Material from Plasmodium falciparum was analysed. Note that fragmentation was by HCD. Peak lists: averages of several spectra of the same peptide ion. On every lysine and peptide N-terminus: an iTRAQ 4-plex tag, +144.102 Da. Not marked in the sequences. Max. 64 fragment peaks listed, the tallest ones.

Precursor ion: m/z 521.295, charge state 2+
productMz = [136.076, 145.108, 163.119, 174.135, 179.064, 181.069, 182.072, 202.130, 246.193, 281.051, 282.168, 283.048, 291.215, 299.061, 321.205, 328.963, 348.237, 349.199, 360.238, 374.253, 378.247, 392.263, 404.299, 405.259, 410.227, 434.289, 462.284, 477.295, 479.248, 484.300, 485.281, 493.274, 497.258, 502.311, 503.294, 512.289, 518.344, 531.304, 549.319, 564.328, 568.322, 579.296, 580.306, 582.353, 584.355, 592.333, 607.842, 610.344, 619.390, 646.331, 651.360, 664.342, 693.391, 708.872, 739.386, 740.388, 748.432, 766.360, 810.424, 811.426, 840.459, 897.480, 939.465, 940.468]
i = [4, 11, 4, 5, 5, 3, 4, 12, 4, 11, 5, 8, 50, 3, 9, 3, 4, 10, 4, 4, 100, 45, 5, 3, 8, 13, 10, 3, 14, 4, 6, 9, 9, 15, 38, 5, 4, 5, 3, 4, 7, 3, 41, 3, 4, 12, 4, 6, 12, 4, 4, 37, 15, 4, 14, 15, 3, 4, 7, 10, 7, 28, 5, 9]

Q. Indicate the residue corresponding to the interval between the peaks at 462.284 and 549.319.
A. The gap amounts to 87.035; the matching residue is serine (S) at residue mass 87.032.

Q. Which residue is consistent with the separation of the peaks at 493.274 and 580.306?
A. That is a gap of 87.032, so it matches serine (S) (residue mass 87.032).

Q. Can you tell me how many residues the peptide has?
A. Its length is 7 residues.

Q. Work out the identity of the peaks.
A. whole tag 145.11, a1 174.14, b1 202.13, y1 291.22, a2 321.21, b2 349.20, y2-H2O 360.24, y2 378.25, a3 434.29, b3 462.28, y3 493.27, p-H2O++ 512.29, b4-H2O 531.30, b4 549.32, y4 580.31, b5-H2O 646.33, b5 664.34, y5 693.39, y6 840.46

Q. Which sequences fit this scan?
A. GFISDSK
How sure: 99%
Not ruled out: -

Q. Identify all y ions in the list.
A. y1, y2, y3, y4, y5 and y6.

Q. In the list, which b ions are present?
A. b1, b2, b3, b4 and b5.

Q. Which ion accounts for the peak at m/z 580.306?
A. For m/z 580.306, the assignment is y4: the last 4 residues (SDSK), charge 1+.